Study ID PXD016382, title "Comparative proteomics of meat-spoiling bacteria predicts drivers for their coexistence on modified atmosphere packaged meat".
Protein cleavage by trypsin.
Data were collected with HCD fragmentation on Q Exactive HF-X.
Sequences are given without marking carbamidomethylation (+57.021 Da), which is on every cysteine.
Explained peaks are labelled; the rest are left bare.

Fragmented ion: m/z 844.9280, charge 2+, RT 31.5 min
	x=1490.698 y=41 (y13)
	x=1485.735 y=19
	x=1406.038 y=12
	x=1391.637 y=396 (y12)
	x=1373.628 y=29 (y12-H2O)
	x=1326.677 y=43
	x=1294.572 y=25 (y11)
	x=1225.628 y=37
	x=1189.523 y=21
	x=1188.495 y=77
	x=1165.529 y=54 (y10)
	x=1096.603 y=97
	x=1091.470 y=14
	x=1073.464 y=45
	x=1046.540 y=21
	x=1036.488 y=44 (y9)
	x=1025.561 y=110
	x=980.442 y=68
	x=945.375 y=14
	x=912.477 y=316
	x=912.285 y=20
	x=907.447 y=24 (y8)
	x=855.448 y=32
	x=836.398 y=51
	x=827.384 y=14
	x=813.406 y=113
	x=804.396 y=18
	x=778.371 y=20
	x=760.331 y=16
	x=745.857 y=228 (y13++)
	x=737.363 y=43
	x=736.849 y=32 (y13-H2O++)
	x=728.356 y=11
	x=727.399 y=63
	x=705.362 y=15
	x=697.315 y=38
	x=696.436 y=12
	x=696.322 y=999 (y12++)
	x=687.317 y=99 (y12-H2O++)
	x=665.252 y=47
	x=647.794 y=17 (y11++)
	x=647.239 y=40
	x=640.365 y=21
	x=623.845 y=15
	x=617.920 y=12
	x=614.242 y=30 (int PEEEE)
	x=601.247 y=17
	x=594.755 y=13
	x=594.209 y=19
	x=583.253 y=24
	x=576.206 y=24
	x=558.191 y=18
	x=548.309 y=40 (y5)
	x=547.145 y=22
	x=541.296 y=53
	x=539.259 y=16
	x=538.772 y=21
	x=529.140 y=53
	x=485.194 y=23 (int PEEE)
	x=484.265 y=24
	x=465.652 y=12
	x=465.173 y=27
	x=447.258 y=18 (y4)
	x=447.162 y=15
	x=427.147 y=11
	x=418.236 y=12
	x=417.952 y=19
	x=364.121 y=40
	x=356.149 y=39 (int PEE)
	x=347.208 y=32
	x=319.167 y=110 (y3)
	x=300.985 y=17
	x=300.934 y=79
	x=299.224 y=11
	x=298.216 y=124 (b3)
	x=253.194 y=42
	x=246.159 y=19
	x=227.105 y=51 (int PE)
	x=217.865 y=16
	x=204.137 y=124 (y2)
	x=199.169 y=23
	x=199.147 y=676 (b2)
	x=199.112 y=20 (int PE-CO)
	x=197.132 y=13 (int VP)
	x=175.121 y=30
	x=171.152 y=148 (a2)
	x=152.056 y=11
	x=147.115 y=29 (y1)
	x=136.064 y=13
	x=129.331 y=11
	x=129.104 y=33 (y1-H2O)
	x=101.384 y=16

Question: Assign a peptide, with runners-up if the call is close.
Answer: VVVPEEEETETKN(deam)GK
ID confidence: very strong
Runners-up: none in contention

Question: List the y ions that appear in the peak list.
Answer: y1, y2, y3, y4, y5, y8, y9, y10, y11, y12 and y13.

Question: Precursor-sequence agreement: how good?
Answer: Calc. m/z 844.9149, error +15.5 ppm.

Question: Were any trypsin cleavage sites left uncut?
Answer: The count is 1, after K12.

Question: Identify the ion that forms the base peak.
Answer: The peak at m/z 696.322 is y12++: the last 12 residues (PEEEETETKNGK), charge 2+.